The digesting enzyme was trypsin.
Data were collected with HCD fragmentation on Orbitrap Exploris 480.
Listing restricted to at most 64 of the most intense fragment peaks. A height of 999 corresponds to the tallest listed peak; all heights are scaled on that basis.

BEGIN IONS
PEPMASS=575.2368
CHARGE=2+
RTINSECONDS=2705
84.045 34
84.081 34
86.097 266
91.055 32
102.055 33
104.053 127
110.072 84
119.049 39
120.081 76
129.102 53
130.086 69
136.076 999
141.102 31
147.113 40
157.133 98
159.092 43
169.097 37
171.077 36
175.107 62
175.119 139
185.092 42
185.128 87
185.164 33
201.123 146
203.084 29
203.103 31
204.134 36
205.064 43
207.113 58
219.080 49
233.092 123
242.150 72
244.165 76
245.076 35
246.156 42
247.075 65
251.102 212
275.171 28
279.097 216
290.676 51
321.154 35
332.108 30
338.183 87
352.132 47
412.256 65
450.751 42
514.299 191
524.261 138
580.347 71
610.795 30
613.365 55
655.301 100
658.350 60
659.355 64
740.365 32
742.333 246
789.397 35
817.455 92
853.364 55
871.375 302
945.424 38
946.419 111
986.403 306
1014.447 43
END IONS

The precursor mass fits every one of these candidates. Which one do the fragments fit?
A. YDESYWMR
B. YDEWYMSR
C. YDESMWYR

YDESMWYR, option C.

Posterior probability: 99%
Assigned peaks:
ion	m/z
immonium E-18	84.045
immonium E	102.055
immonium M	104.053
immonium Y	136.076
immonium W	159.092
y1	175.119
internal SM	219.080
internal DE	245.076
a2	251.102
b2	279.097
y2-17	321.154
internal DES	332.108
y2	338.183
y3	524.261
y4	655.301
y5	742.333
y6-18	853.364
y6	871.375
y7	986.403